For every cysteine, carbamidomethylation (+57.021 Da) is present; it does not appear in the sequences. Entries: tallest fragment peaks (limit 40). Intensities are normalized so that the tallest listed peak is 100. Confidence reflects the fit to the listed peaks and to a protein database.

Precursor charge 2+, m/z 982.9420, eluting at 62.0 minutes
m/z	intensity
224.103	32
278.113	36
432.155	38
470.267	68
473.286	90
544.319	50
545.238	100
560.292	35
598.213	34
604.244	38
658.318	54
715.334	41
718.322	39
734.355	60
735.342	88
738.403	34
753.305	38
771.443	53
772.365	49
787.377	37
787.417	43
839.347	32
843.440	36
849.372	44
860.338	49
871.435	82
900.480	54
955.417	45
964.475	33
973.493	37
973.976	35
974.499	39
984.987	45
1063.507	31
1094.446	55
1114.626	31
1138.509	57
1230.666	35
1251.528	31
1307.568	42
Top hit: VGN(+0.98)CLIGGVSFTYCCTR, 80%
Labelled peaks: {"b4": 432.155, "b5": 545.238, "b6": 658.318, "b8": 772.365, "a9": 843.440, "y6": 860.338, "b9": 871.435, "y8": 1094.446}

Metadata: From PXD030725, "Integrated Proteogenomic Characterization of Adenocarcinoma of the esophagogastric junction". organism=Homo sapiens. The sample: material: esophagogastric junction tissue. Protease for the digest: trypsin. MS used: autoflex.